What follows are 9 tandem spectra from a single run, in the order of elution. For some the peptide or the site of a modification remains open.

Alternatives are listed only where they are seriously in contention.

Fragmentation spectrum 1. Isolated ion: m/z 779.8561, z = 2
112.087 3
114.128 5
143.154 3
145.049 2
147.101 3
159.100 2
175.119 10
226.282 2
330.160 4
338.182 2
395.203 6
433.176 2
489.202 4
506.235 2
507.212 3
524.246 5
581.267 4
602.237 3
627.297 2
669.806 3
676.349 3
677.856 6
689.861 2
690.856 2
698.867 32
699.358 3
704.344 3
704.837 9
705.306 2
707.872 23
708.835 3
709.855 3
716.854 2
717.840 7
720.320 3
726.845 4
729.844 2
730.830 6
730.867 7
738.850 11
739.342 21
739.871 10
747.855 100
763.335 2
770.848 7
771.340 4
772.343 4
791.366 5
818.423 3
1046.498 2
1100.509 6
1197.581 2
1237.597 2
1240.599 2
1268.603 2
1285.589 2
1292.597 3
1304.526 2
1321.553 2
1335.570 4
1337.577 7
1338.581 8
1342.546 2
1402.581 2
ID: [+304.2071]-Y[+79.9663]RPSM[+15.9949]EGYR (90%)
Modifications: a TMTpro tag on the N-terminus, phosphorylation on Y1 and oxidation on M5 | Molecular formula: C58[13C]7H101N16[15N]2O22PS | Error: +0.3 ppm | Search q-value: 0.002 | From protein: Catenin delta-1 (CTNND1, O60716) | Species: Homo sapiens | Measured neutral mass: 1557.698 Da
Fragment annotation: parent-CH4SO++ at 747.86, y1 at 175.12, parent-H2O++ at 770.85, parent-H3PO4++ at 730.87, y3 at 395.20, b6-CH4SO at 1100.51, y7-CH4SO at 791.37, y4 at 524.25, parent-NH3++ at 771.34, b2 at 704.34, R-NH3 immonium at 112.09, a2 at 676.35, y8++ at 506.24, y2 at 338.18

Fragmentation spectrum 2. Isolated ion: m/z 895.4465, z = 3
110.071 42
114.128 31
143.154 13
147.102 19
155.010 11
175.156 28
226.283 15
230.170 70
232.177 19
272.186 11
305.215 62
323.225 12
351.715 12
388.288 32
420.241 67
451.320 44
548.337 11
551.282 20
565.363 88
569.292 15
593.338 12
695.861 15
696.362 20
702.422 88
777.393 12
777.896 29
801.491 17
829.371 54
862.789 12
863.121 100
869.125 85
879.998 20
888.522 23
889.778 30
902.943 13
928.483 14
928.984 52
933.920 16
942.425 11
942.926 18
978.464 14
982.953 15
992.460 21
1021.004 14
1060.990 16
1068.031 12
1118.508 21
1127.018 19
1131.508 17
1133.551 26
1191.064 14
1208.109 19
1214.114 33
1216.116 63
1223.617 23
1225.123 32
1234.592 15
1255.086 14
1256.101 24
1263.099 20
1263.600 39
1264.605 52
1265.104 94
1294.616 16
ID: [+304.2071]-DMYDK[+304.2071]EYY[+79.9663]SVHNK[+304.2071] (75%); alternatively [+304.2071]-DMYDK[+304.2071]EY[+79.9663]YSVHNK[+304.2071] (20%)
From protein: Hepatocyte growth factor receptor (MET, P08581) | Species: Homo sapiens | Measured neutral mass: 2683.318 Da
Fragment annotation, taking the likeliest candidate: y3 at 702.42, y2 at 565.36, b1 at 420.24, whole tag at 305.22, b4 at 829.37, y1 at 451.32, H immonium at 110.07, parent-NH3+++ at 889.78, y5 at 888.52, b2 at 551.28, b6++ 13C at 696.36, b9++ 13C at 942.93, y4 at 801.49, b9-NH3++ at 933.92, y7 at 1294.62, b6++ at 695.86, b10-H2O++ at 982.95, y9++ at 928.48, parent-H3PO4+++ at 862.79, b7++ at 777.39, y3++ at 351.72, y2-NH3 at 548.34, b9++ at 942.43

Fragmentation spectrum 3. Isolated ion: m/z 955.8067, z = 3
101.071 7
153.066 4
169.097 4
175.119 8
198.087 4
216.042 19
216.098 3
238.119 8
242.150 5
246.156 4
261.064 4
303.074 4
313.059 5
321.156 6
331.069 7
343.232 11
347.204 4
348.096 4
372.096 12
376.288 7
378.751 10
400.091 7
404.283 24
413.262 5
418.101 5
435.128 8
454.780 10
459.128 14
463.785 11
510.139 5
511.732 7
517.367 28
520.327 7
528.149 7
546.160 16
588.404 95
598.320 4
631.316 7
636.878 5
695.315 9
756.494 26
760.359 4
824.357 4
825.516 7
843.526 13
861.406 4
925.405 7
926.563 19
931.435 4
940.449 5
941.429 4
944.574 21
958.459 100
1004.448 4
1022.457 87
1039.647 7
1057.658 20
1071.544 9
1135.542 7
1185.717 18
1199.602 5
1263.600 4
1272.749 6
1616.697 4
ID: [+304.2071]-VLAPASTLQSSY[+79.9663]QIPTENSM[+15.9949]TAR (95%)
Modifications: a TMTpro tag on the N-terminus, phosphorylation on Y12 and oxidation on M20 | Molecular formula: C113[13C]7H199N30[15N]2O44PS | Error: +1.1 ppm | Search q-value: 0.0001 | From protein: Desmoglein-2 (DSG2, Q14126) | Species: Homo sapiens | Measured neutral mass: 2864.398 Da
Fragment annotation: y9-CH4SO at 958.46, b3 at 588.40, y9 at 1022.46, b2 at 517.37, b5 at 756.49, b1 at 404.28, b7 at 944.57, b8 at 1057.66, b7-H2O at 926.56, Y(ph) immonium at 216.04, b9 at 1185.72, internal-QSSY[+79.9663] at 546.16, internal-SY[+79.9663]Q at 459.13, b6 at 843.53, internal-Y[+79.9663]Q at 372.10, y10-CH4SO at 1071.54, y6 at 695.32, y1 at 175.12, y9++ at 511.73, b8-H2O at 1039.65, y6-CH4SO at 631.32, b6-H2O at 825.52, internal-SY[+79.9663] at 331.07, y10 at 1135.54, Q immonium at 101.07, internal-SSY[+79.9663]-H2O at 400.09, a1 at 376.29, y8 at 925.41, b10 at 1272.75, internal-LQ at 242.15, internal-SY[+79.9663]-H2O at 313.06, y11-CH4SO at 1199.60, internal-SSY[+79.9663] at 418.10, y7 at 824.36, y2 at 246.16, y7-CH4SO at 760.36, y14-CH4SO at 1616.70, y3 at 347.20, internal-PASTLQ at 598.32, internal-AP at 169.10, y9-H2O at 1004.45, y11 at 1263.60, y8-CH4SO at 861.41, internal-QS-H2O at 198.09, internal-SY[+79.9663]-CO at 303.07, internal-QS at 216.10

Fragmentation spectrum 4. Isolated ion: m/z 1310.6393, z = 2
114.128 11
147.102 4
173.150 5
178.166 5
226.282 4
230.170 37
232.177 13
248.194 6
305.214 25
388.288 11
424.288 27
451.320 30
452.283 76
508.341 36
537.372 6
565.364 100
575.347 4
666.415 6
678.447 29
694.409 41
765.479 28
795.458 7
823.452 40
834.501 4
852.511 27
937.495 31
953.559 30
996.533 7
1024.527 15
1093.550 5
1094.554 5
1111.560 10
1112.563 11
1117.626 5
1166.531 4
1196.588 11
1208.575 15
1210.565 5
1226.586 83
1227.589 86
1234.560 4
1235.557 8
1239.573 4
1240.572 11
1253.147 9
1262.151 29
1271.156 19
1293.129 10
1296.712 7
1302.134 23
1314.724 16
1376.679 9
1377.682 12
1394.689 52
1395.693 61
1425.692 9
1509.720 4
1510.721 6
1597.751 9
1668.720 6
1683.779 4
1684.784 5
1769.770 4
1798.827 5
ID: [+304.2071]-FLEENSSDPTY[+79.9663]TSSLGGK[+304.2071] (98%)
Modifications: a TMTpro tag on the N-terminus, phosphorylation on Y11 and a TMTpro tag on K18 | Molecular formula: C99[13C]14H177N22[15N]4O42P | Error: +1.5 ppm | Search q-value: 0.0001 | From protein: Ephrin type-B receptor 4 (EPHB4, P54760) | Species: Homo sapiens | Measured neutral mass: 2619.264 Da
Fragment annotation: b2 at 565.36, b8 13C at 1227.59, b8 at 1226.59, b1 at 452.28, y10 13C at 1395.69, y10 at 1394.69, b3 at 694.41, b4 at 823.45, y2 at 508.34, b5 at 937.50, y1 at 451.32, y7 at 953.56, y4 at 678.45, y5 at 765.48, y6 at 852.51, a1 at 424.29, whole tag at 305.21, parent-NH3++ at 1302.13, b6 at 1024.53, b8-H2O at 1208.58, y10-H2O 13C at 1377.68, y8 at 1196.59, b7 13C at 1112.56, b7 at 1111.56, y10-H2O at 1376.68, a4 at 795.46, a6 at 996.53, a2 at 537.37, y11 13C at 1510.72, a3 at 666.42, y13 13C at 1684.78, b7-H2O 13C at 1094.55, b7-H2O at 1093.55, y6-H2O at 834.50, y11 at 1509.72, y13 at 1683.78

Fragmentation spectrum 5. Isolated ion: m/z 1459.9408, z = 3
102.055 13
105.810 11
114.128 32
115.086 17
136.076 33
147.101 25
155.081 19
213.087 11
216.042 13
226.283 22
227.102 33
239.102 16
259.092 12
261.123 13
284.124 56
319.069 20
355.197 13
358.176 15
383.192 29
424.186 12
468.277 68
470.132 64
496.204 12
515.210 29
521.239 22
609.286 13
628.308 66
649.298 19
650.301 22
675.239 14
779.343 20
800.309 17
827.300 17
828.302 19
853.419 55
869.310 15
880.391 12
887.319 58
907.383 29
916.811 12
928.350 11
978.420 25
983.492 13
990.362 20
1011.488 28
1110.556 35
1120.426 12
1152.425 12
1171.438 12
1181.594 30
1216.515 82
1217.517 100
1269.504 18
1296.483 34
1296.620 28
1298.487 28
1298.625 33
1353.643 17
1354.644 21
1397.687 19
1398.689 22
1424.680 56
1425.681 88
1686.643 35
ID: [+304.2071]-YC[+57.0215]PQGTVADGAPSGTGDC[+57.0215]PDPGEVPEYPPYYQEEAGY[+79.9663] (55%); alternatively [+304.2071]-YC[+57.0215]PQGTVADGAPSGTGDC[+57.0215]PDPGEVPEY[+79.9663]PPYYQEEAGY (20%); alternatively [+304.2071]-YC[+57.0215]PQGTVADGAPSGTGDC[+57.0215]PDPGEVPEYPPYY[+79.9663]QEEAGY (5%); alternatively [+304.2071]-YC[+57.0215]PQGTVADGAPSGTGDC[+57.0215]PDPGEVPEYPPY[+79.9663]YQEEAGY (5%)
From protein: Calponin-2 (CNN2, Q99439) | Species: Homo sapiens | Measured neutral mass: 4376.801 Da
Fragment annotation, taking the likeliest candidate: b11 13C at 1425.68, b1 at 468.28, b2 at 628.31, internal-PGE at 284.12, b11 at 1424.68, b4 at 853.42, b7 at 1110.56, y10 at 1296.48, Y immonium at 136.08, b8 at 1181.59, internal-PSGTGD at 515.21, internal-PGEV at 383.19, b9 at 1296.62, b6 at 1011.49, internal-YPPY at 521.24, b10 13C at 1354.64, y2 at 319.07, internal-PPYYQ at 649.30, b10 at 1353.64, internal-YPP at 358.18, Y(ph) immonium at 216.04, a6 at 983.49, E immonium at 102.06, internal-PGEVPE at 609.29, internal-PDPGE at 496.20, internal-PYY at 424.19

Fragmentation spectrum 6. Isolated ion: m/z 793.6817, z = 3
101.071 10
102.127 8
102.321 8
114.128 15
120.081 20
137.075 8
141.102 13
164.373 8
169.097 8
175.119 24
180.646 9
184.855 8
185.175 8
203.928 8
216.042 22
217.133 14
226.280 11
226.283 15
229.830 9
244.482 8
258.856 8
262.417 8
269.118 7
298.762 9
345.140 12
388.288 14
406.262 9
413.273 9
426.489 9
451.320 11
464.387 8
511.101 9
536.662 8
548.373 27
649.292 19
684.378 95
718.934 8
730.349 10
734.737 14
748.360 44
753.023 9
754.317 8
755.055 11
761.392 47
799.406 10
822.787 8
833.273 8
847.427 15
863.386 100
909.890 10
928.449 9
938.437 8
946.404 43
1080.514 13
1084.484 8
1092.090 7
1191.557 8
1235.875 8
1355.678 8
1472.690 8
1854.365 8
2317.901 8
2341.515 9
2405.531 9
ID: [+304.2071]-TY[+79.9663]VDPFTY[+79.9663]EDPNQAVR (90%); alternatively [+304.2071]-TY[+79.9663]VDPFT[+79.9663]YEDPNQAVR (10%)
Modifications: a TMTpro tag on the N-terminus, phosphorylation on Y2 and phosphorylation on Y8 | Molecular formula: C94[13C]7H150N22[15N]2O38P2 | Error: +1.6 ppm | From protein: Ephrin type-A receptor 4 (EPHA4, P54764) | Species: Homo sapiens | Measured neutral mass: 2378.023 Da
Fragment annotation, taking the likeliest candidate: b4 at 863.39, y6 at 684.38, b3 at 748.36, y1 at 175.12, Y(ph) immonium at 216.04, F immonium at 120.08, b2 at 649.29, Q immonium at 101.07, y7 at 799.41, b3-H2O at 730.35, b1 at 406.26, y8 at 928.45, internal-PFTY[+79.9663]ED at 833.27

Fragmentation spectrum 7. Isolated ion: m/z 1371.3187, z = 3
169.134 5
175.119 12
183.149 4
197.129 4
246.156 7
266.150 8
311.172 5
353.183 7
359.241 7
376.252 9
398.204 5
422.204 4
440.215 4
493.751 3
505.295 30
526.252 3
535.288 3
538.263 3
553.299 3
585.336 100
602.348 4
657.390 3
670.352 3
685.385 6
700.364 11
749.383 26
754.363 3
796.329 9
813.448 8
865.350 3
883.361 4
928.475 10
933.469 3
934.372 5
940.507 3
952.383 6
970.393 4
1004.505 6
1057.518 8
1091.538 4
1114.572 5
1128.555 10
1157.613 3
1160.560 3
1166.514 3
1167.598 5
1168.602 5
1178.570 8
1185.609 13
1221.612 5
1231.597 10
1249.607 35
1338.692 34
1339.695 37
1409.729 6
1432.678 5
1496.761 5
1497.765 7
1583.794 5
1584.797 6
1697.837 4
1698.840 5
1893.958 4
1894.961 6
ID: [+304.2071]-AEPM[+15.9949]PSASSAPPASSLY[+79.9663]SSPVNSSAPLAEDIDPELAR (40%); alternatively [+304.2071]-AEPM[+15.9949]PSASSAPPASSLYSS[+79.9663]PVNSSAPLAEDIDPELAR (30%); alternatively [+304.2071]-AEPM[+15.9949]PSASSAPPASS[+79.9663]LYSSPVNSSAPLAEDIDPELAR (10%); alternatively [+304.2071]-AEPM[+15.9949]PSASSAPPASSLYS[+79.9663]SPVNSSAPLAEDIDPELAR (10%)
From protein: Hepatocyte growth factor-regulated tyrosine kinase substrate (HGS, O14964) | Species: Homo sapiens | Measured neutral mass: 4110.934 Da
Fragment annotation, taking the likeliest candidate: y5 at 585.34, y12 13C at 1339.70, b10 at 1249.61, y12 at 1338.69, b2 at 505.30, b4 at 749.38, b10-CH4SO at 1185.61, y1 at 175.12, y6 at 700.36, y10 at 1128.56, b10-H2O at 1231.60, y8 at 928.48, b1 at 376.25, y9 at 1057.52, internal-APP at 266.15, b9 at 1178.57, y7 at 813.45, internal-SAPP at 353.18, y14 13C at 1497.77, y3 at 359.24, y2 at 246.16, b7 at 1004.51, b4-CH4SO at 685.39, y15 13C at 1584.80, y13 at 1409.73, y18 13C at 1894.96, internal-PVN at 311.17, a10 at 1221.61, y14 at 1496.76, internal-PV-CO at 169.13, y15 at 1583.79, b9-CH4SO at 1114.57, y16 13C at 1698.84, internal-SPVN at 398.20, y16 at 1697.84, b8 at 1091.54, internal-PV at 197.13, y18 at 1893.96, internal-PPASS at 440.22, b3 at 602.35, b9-H2O at 1160.56, internal-PLAED at 526.25, b7-CH4SO at 940.51, internal-PPASSL at 553.30, b6 at 933.47

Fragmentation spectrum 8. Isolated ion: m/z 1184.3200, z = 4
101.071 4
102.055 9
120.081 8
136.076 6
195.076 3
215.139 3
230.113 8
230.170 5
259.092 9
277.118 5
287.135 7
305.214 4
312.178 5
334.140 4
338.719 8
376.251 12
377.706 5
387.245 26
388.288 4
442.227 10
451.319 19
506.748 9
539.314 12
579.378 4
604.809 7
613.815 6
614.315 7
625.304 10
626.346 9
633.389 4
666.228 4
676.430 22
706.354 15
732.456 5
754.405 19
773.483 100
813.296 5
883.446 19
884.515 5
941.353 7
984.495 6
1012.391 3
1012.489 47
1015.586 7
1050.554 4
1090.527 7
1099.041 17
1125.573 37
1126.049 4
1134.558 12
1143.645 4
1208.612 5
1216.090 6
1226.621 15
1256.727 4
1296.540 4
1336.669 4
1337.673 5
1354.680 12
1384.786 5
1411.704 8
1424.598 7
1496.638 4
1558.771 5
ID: [+304.2071]-AYSQEEITQGFEETGDTLYAPY[+79.9663]STHFQLQNQPPQK[+304.2071] (98%)
Modifications: a TMTpro tag on the N-terminus, phosphorylation on Y22 and a TMTpro tag on K35 | Molecular formula: C196[13C]14H312N47[15N]4O71P | Error: +1.0 ppm | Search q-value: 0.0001 | From protein: Retinoic acid-induced protein 3 (GPRC5A, Q8NFJ5) | Species: Homo sapiens | Measured neutral mass: 4733.251 Da
Fragment annotation: y4 at 773.48, b6 at 1012.49, b7 at 1125.57, y4++ at 387.25, y3 at 676.43, b5 at 883.45, y1 at 451.32, b4 at 754.41, y15++ at 1099.04, b8 at 1226.62, b2 at 539.31, b9 at 1354.68, y16++ at 1134.56, b1 at 376.25, E immonium at 102.06, b3 at 626.35, internal-EE at 259.09, y3++ at 338.72, internal-TQ at 230.11, b10 at 1411.70, F immonium at 120.08, y6 at 1015.59, internal-TQG at 287.14, y15-NH3++ at 1090.53, a6 at 984.50, y17++ at 1216.09, Y immonium at 136.08, b8-H2O at 1208.61, b11 at 1558.77, y5-NH3 at 884.52, internal-PY[+79.9663]STHF at 813.30, internal-FE at 277.12, b9-H2O 13C at 1337.67, y9 at 1384.79, y16-NH3++ at 1126.05, whole tag at 305.21, Q immonium at 101.07, y8 at 1256.73, y2 at 579.38, y7 at 1143.65, internal-PY[+79.9663]STH at 666.23, internal-GFE at 334.14, b9-H2O at 1336.67, internal-IT at 215.14

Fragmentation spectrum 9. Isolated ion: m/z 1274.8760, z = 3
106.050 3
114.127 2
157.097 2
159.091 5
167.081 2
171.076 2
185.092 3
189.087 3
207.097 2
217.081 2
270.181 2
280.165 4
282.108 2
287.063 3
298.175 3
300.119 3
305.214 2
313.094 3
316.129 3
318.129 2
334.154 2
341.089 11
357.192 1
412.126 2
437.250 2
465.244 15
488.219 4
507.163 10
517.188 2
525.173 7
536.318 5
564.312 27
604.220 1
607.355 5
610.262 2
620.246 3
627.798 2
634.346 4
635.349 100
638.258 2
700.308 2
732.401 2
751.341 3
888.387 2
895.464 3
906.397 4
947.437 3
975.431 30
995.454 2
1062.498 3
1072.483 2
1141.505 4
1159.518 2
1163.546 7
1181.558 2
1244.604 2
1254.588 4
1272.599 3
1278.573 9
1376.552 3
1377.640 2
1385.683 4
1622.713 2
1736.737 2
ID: [+304.2071]-C[+57.0215]VAPY[+79.9663]PSLLSSEDNADDEVDTRPAS[+79.9663]FWETS (55%); alternatively [+304.2071]-C[+57.0215]VAPY[+79.9663]PSLLSSEDNADDEVDTRPASFWETS[+79.9663] (25%); alternatively [+304.2071]-C[+57.0215]VAPY[+79.9663]PSLLSSEDNADDEVDTRPASFWET[+79.9663]S (15%)
From protein: Hepatocyte growth factor receptor (MET, P08581) | Species: Homo sapiens | Measured neutral mass: 3821.606 Da
Fragment annotation, taking the likeliest candidate: b3 at 635.35, b5 at 975.43, b2 at 564.31, b1 at 465.24, internal-PY[+79.9663] at 341.09, y11-H3PO4 at 1278.57, internal-PY[+79.9663]PS at 525.17, y10-H3PO4 at 1163.55, W immonium at 159.09, a2 at 536.32, a3 at 607.36, b9 at 1385.68, b7-H2O at 1141.51, y8-H3PO4 at 906.40, internal-PSL-H2O at 280.17, b8-H2O at 1254.59, internal-PS at 185.09, y2-H2O at 189.09, y1 at 106.05, internal-PSL at 298.18, y11 at 1376.55, internal-PY[+79.9663]-CO at 313.09, b8 at 1272.60, a5 at 947.44, y9-H3PO4 at 1062.50, internal-WE at 316.13, internal-PY[+79.9663]PSLL at 751.34, y2 at 207.10, a1 at 437.25, b4 at 732.40, internal-PS-H2O at 167.08, y15-H3PO4 at 1736.74, internal-PY[+79.9663]PSL at 638.26, y3-H2O at 318.13, b7 at 1159.52, y12-H3PO4 at 1377.64, internal-APY[+79.9663] at 412.13, internal-SE at 217.08, internal-FW at 334.15, whole tag at 305.21, internal-PS-CO at 157.10, a8 at 1244.60, b6 at 1072.48

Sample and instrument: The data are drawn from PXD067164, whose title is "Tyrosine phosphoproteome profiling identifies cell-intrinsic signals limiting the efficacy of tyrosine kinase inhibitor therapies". Sample source (organism): Homo sapiens. Experimental condition: material: cultured cancer cells; medium: RPMI-1640 with 10% FBS; extract: phosphotyrosine peptide immunoprecipitation then Fe-NTA enrichment. The protease used was trypsin. The measurements used Orbitrap Exploris 480 as the mass spectrometer and HCD for fragmentation.